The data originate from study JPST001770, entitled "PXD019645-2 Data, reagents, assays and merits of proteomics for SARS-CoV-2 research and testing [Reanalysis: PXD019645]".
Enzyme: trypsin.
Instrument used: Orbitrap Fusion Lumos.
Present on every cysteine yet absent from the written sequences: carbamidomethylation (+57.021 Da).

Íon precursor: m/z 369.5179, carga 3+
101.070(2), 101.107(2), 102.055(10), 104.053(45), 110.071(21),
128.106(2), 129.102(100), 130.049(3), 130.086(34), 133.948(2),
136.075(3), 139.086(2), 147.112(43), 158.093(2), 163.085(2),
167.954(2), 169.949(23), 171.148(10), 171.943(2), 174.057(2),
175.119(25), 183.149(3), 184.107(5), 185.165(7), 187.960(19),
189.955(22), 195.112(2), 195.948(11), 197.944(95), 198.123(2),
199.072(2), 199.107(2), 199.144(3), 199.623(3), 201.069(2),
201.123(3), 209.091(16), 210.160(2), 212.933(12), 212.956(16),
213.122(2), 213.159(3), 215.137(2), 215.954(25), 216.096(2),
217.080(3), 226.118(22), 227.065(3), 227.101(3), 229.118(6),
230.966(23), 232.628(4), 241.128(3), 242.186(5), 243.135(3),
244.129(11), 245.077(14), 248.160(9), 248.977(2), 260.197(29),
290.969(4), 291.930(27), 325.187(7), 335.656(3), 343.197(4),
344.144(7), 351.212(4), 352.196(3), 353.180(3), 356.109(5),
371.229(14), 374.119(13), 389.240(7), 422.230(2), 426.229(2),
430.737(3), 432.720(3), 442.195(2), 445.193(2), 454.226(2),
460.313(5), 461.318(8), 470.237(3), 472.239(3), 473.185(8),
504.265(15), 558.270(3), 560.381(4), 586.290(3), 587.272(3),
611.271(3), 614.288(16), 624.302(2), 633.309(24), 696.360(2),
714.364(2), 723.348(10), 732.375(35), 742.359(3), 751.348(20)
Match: MDKVEDELK, 99%
Modified residues: none; Mass error: -0.6 ppm; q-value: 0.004; Precursor neutral mass: 1105.532 Da; Residues the ladder does not order: M1-D2
Assignments: {"y1": 147.11, "y2": 260.20, "y3": 389.24, "y4": 504.27, "y5": 633.31, "y6": 732.38, "y7++": 430.74, "y1-H2O": 129.10, "y1-NH3": 130.09, "y2-H2O": 242.19, "y3-H2O": 371.23, "y6-H2O": 714.36, "y7-NH3++": 422.23, "internal DKV": 343.20, "internal VED": 344.14, "internal EDE-H2O": 356.11, "internal EDE": 374.12, "internal DKVE": 472.24, "internal VEDE": 473.19, "immonium K": 101.11, "immonium E": 102.06, "immonium M": 104.05}